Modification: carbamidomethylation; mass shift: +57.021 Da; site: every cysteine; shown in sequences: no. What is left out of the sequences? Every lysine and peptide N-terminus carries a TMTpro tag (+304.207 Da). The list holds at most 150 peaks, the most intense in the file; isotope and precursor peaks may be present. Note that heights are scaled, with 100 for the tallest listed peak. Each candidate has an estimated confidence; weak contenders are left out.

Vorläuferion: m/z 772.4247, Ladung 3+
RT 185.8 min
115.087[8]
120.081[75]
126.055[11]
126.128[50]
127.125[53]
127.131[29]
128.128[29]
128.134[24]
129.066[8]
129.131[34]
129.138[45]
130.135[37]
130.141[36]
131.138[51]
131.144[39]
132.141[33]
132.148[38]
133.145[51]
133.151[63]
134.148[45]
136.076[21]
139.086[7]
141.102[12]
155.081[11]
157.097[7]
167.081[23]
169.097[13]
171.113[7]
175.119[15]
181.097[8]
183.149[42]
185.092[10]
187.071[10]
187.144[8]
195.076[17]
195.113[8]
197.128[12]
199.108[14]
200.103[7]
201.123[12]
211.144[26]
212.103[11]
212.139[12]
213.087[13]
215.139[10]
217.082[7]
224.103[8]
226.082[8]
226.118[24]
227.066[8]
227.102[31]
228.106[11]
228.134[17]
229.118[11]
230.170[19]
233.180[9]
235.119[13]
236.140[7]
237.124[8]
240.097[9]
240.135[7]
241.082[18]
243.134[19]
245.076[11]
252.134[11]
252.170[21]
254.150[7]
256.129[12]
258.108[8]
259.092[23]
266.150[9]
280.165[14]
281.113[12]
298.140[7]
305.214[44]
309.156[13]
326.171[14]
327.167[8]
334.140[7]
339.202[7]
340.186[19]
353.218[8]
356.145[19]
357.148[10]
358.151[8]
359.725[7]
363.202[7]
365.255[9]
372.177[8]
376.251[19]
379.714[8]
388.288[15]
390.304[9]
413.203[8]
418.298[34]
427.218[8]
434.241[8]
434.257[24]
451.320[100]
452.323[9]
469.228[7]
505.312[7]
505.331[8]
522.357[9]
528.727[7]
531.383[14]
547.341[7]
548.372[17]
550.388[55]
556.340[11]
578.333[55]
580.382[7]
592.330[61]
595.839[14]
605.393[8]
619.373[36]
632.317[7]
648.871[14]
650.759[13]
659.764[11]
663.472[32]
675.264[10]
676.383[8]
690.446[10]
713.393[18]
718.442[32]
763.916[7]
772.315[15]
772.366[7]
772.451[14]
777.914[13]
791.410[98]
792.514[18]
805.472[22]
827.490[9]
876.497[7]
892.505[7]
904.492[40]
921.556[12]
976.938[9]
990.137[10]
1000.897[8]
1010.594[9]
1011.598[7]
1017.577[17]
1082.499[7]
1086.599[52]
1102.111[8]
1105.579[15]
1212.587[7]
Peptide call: ELEDLLS[+79.9663]PLEELVK, very strong, 99%
Mods: phosphorylation on S7; Explained intensity: 44%; Bond coverage: 11 of 13; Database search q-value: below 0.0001; Taxon: Homo sapiens; Residues whose order the peaks leave open: S7-L9
Identified fragments: 451.320 is y1; 791.410 is b4; 133.151 is reporter ion; 550.388 is y2; 127.125 is reporter ion; 1086.599 is b7-H3PO4; 131.138 is reporter ion; 133.145 is reporter ion; 126.128 is reporter ion; 129.138 is reporter ion; 134.148 is reporter ion; 305.214 is intact tag; 904.492 is b5; 131.144 is reporter ion; 132.148 is reporter ion; 130.135 is reporter ion; 130.141 is reporter ion; 129.131 is reporter ion; 132.141 is reporter ion; 663.472 is y3; 128.128 is reporter ion; 127.131 is reporter ion; 434.257 is b1; 128.134 is reporter ion; 340.186 is PLE internal; 792.514 is y4; 1017.577 is b6; 921.556 is y5; 452.323 is y1 13C; 676.383 is b3; 372.177 is LEE internal; 469.228 is PLEE internal; 547.341 is b2; 876.497 is a5

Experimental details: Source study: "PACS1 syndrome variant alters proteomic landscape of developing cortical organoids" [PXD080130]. Taxon: Homo sapiens. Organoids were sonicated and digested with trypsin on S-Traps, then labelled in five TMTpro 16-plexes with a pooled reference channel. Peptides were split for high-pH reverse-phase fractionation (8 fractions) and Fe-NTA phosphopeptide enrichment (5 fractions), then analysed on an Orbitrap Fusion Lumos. Recorded for this sample: material: cortical organoids. The peptides result from digestion with trypsin. Fragment spectra were generated by HCD and measured on Orbitrap Fusion Lumos.